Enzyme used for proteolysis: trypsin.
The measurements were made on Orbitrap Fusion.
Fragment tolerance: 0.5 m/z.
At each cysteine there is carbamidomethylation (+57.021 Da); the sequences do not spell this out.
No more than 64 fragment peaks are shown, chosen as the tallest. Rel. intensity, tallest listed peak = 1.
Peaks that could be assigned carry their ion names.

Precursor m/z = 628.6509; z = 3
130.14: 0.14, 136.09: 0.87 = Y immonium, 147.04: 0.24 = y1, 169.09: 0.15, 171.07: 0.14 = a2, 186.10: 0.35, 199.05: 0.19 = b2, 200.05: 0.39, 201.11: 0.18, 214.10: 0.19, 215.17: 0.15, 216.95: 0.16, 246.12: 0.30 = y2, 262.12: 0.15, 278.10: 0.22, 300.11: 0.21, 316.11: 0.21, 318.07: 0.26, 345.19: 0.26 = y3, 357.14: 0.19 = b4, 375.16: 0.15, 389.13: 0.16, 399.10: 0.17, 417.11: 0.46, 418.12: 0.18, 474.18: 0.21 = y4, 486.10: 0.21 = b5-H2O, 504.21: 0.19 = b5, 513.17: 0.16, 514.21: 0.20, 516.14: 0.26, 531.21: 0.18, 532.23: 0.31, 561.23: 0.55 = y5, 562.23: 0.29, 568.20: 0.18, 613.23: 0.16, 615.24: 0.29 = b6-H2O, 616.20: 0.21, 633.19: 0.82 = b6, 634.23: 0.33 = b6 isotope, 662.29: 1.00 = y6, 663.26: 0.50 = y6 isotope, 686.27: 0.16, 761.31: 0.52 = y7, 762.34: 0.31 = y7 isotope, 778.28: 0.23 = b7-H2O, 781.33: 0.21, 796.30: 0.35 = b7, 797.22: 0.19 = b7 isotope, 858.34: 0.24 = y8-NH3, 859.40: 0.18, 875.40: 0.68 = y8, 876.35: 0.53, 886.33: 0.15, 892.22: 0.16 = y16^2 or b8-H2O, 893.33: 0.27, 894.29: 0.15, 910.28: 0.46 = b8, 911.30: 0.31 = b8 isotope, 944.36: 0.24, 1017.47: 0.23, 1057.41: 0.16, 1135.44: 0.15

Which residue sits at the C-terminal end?
Lysine (K)

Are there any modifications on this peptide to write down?
Nope.

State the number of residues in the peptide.
Length: 17 residues.

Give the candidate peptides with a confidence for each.
  TPASFEYNVNVTSEVVK (confidence 99%)

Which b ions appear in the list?
b2, b4, b5, b6, b7 and b8.

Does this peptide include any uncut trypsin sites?
No, none.

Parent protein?
Fructose-1,6-bisphosphate aldolase (Tery_4099, Q10XB7), residues 114 to 130.